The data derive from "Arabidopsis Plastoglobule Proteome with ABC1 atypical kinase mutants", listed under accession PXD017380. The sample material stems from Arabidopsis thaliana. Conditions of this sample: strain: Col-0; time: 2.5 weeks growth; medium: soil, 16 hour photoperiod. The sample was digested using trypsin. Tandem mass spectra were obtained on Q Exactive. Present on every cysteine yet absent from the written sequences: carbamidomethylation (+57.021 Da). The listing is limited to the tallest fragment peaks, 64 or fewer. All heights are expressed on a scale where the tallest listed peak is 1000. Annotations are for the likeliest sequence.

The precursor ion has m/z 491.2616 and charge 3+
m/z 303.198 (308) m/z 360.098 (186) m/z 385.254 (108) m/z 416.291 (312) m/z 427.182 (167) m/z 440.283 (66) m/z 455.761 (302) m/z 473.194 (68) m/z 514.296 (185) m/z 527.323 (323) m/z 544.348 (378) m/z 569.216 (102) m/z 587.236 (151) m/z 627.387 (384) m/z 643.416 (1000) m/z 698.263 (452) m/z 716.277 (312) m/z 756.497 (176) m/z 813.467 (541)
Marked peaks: 303.198 y3; 416.291 y4; 544.348 y5; 643.416 y6; 756.497 y7; 360.098 b3; 473.194 b4; 587.236 b5; 716.277 b6; 527.323 y5-NH3; 569.216 b5-H2O; 698.263 b6-H2O
Assignment: EDDLNEIVQLVGK (99%)
Formula: C63H106N16O24
Intensity explained: 68%
Cleavages seen: 8 of 12
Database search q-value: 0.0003
Precursor neutral mass: 1470.763 Da
Stretches of unproven order: E1-D3, V11-K13